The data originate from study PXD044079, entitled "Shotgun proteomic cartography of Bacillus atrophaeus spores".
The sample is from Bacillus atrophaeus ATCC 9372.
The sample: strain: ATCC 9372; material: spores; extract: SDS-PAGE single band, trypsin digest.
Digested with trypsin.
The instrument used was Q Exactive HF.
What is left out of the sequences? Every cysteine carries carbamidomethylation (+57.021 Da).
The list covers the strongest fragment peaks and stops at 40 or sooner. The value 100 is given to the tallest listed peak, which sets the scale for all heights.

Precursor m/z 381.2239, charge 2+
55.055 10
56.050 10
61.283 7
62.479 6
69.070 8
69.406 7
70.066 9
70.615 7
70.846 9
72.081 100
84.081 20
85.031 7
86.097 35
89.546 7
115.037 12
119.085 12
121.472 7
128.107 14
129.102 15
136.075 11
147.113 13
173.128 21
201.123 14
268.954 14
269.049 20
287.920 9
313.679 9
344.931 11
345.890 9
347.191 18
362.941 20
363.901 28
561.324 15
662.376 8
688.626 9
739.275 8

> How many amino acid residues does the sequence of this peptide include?
It has 7 residues.

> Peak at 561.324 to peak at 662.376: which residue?
The gap is 101.052, which matches threonine (T), residue mass 101.048.

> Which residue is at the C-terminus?
K = lysine.

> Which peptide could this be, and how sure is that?
VTTIAEK
Assignment confidence: highly likely

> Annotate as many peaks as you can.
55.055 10 ?
56.050 10 ?
61.283 7 ?
62.479 6 ?
69.070 8 ?
69.406 7 ?
70.066 9 ?
70.615 7 ?
70.846 9 ?
72.081 100 imm. V
84.081 20 imm. K-NH3
85.031 7 ?
86.097 35 imm. L/I
89.546 7 ?
115.037 12 ?
119.085 12 ?
121.472 7 ?
128.107 14 ?
129.102 15 y1-H2O+
136.075 11 ?
147.113 13 y1+
173.128 21 a2+
201.123 14 b2+
268.954 14 ?
269.049 20 ?
287.920 9 ?
313.679 9 ?
344.931 11 ?
345.890 9 ?
347.191 18 y3+
362.941 20 ?
363.901 28 ?
561.324 15 y5+
662.376 8 y6+
688.626 9 ?
739.275 8 ?

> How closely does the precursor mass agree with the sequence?
Expected m/z 381.2238; deviation +0.2 ppm.

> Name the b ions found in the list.
b2.

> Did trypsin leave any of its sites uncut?
It has none.